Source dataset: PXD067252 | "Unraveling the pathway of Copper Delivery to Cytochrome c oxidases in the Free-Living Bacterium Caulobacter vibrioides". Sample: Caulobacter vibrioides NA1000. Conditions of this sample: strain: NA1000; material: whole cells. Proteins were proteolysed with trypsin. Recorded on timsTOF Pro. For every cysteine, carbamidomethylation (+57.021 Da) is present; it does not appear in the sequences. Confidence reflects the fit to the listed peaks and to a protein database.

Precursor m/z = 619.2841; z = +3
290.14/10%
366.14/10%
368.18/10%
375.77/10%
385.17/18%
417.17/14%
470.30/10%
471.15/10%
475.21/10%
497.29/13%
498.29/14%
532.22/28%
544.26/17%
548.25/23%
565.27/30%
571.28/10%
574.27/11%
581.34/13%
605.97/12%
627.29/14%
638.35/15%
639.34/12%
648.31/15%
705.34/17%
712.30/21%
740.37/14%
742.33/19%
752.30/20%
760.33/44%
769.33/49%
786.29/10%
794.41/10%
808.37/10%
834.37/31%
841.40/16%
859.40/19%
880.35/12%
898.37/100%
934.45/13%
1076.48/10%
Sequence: TAETELDVVEGM(ox)QFDR (confidence 99%)
Molecular formula: C77H122N20O31S | Calculated mass: 1854.8306 Da | Cleavages seen: 8 of 15 | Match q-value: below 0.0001 | Source protein: Chaperonin GroEL (groEL, B8H163) | Protein's organism: Caulobacter vibrioides | Order not shown by the fragments: T1-E5, L6-D7, Q13-F14, D15-R16
Peaks accounted for: 290.14 y2, 385.17 y6^2, 532.22 b5, 548.25 y4-17, 565.27 y4, 627.29 b6-18, 648.31 y5-64, 712.30 y5, 742.33 b7-18, 752.30 y6-17, 760.33 b7, 769.33 y6, 834.37 y7-64, 841.40 b8-18, 859.40 b8, 880.35 y7-18, 898.37 y7